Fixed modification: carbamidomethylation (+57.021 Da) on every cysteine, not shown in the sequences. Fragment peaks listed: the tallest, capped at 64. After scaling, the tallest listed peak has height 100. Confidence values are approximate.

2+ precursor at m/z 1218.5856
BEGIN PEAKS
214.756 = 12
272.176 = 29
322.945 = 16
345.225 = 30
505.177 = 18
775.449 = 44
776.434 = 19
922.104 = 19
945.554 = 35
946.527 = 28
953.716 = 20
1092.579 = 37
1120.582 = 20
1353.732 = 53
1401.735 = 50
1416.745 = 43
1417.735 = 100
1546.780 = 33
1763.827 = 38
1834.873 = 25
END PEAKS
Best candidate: WIGGTSAGCEPEVM[Oxidation]GLGPIYAVR - fairly high, 90%
Modifications: oxidation on M14; Elemental formula: C107H166N28O33S2; Calculated monoisotopic mass: 2435.1614 Da; Precursor error: -1.9 ppm; Backbone bonds with an ion: 8 of 22; From protein: Acetyl-CoA acetyltransferase (HMP0721_1667, E6MHW2); Position in protein: 281-303; Protein's organism: Pseudoramibacter alactolyticus
Ion assignments:
BEGIN PEAKS
214.756 = 12 (n/a)
272.176 = 29 (a2)
322.945 = 16 (n/a)
345.225 = 30 (y3)
505.177 = 18 (n/a)
775.449 = 44 (y7)
776.434 = 19 (n/a)
922.104 = 19 (n/a)
945.554 = 35 (y9)
946.527 = 28 (n/a)
953.716 = 20 (n/a)
1092.579 = 37 (y10)
1120.582 = 20 (n/a)
1353.732 = 53 (n/a)
1401.735 = 50 (n/a)
1416.745 = 43 (n/a)
1417.735 = 100 (y13)
1546.780 = 33 (y14)
1763.827 = 38 (y16)
1834.873 = 25 (y17)
END PEAKS

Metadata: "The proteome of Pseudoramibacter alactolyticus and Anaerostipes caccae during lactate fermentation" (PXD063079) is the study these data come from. Organisms in this study: Anaerostipes caccae and Pseudoramibacter alactolyticus. Experimental condition: material: cells; time: mid-exponential phase. Peptides were produced with trypsin as the protease. Instrument = Q Exactive; fragmentation = HCD.